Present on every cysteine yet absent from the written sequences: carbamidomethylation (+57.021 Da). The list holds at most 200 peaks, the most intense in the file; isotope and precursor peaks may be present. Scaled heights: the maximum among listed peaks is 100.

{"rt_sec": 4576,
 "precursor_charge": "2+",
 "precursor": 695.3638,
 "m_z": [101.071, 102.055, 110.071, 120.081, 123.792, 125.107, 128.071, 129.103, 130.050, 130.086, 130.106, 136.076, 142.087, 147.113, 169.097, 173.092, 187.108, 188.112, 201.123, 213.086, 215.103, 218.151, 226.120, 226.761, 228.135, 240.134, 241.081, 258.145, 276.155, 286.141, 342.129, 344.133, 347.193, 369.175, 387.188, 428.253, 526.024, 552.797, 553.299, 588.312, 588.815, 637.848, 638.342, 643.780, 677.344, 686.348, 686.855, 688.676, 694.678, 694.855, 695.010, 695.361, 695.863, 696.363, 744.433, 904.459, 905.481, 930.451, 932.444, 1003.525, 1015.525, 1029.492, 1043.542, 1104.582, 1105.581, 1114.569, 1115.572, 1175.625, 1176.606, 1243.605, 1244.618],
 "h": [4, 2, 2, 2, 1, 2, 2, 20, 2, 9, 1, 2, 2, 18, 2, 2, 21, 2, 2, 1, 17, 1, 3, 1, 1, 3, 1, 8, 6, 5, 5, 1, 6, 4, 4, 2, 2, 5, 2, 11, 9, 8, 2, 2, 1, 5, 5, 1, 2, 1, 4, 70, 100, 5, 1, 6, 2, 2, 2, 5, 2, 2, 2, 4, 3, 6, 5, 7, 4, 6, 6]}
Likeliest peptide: DVATVCRQLAEK (near certain, 99%)
PTMs: only the fixed ones
Molecular formula: C57H100N18O20S
Monoisotopic mass: 1388.7082 Da
Error: +3.5 ppm
Backbone bonds with an ion: 10 of 11
Species: Homo sapiens
Observed mass: 1388.713 Da
Peak annotations: 101.07 (Q immonium) | 102.06 (E immonium) | 129.10 (y1-H2O+) | 130.09 (y1-NH3+) | 130.11 (y1-H2O+ 13C) | 147.11 (y1+) | 173.09 (internal-AT) | 187.11 (a2+) | 188.11 (a2+ 13C) | 201.12 (internal-TV) | 215.10 (b2+) | 258.15 (a3+) | 276.16 (y2+) | 286.14 (b3+) | 347.19 (y3+) | 369.18 (b4-H2O+) | 387.19 (b4+) | 552.80 (y9++) | 553.30 (y9++ 13C) | 588.31 (y10++) | 588.82 (y10++ 13C) | 637.85 (y11++) | 686.35 (prec-H2O++) | 686.86 (prec-H2O++ 13C) | 695.36 (prec++) | 695.86 (prec++ 13C) | 696.36 (prec++ 13C2) | 744.43 (y6+) | 904.46 (y7+) | 930.45 (b8+) | 1003.53 (y8+) | 1043.54 (b9+) | 1104.58 (y9+) | 1105.58 (y9+ 13C) | 1114.57 (b10+) | 1115.57 (b10+ 13C) | 1175.63 (y10+) | 1243.61 (b11+) | 1244.62 (b11+ 13C)

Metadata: Organism of origin: Homo sapiens. The sample: material: colorectal tissue, microdissected cells (FFPE); clinical group: adenoma. Enzymatic digestion was performed using trypsin. Which fragmentation method? HCD.